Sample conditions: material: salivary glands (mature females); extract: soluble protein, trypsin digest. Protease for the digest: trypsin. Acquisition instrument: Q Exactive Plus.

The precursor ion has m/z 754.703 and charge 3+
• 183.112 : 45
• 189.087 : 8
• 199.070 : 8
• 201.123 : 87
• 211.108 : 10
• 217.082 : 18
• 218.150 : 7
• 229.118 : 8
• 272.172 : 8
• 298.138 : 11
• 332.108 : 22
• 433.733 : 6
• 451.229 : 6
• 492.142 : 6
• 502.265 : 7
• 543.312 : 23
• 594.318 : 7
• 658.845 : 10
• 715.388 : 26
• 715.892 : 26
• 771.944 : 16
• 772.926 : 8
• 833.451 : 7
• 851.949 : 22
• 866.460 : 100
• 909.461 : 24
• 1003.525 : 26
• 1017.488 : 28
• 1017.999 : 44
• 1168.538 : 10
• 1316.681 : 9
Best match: EVSEDC[Carbamidomethyl]LIEALHPPEPEVAK - confident, 99%
Modifications: carbamidomethylation on C6; Elemental formula: C98H156N24O35S; Intensity explained: 86%; Cleavages seen: 10 of 19; Order not fixed by the main ion series: E1-V2, S3-E4, C6-L7, A10-L11, P13-E15, P16-V18, A19-K20
Peak assignments: y8 at 866.460, a2 at 201.123, y18++ 13C at 1017.999, y18++ at 1017.488, y13++ 13C at 715.892, y9 at 1003.525, y13++ at 715.388, y16++ at 909.461, y5 at 543.312, y15++ at 851.949, int. SED at 332.108, int. SE at 217.082, b3-H2O at 298.138, b2-H2O at 211.108, y12++ at 658.845, y12 at 1316.681, b2 at 229.118, int. SE-CO at 189.087, int. SE-H2O at 199.070, y9++ at 502.265, y11++ at 594.318, y2 at 218.150, y8++ at 433.733, int. SEDC[Carbamidomethyl] at 492.142, int. EALH at 451.229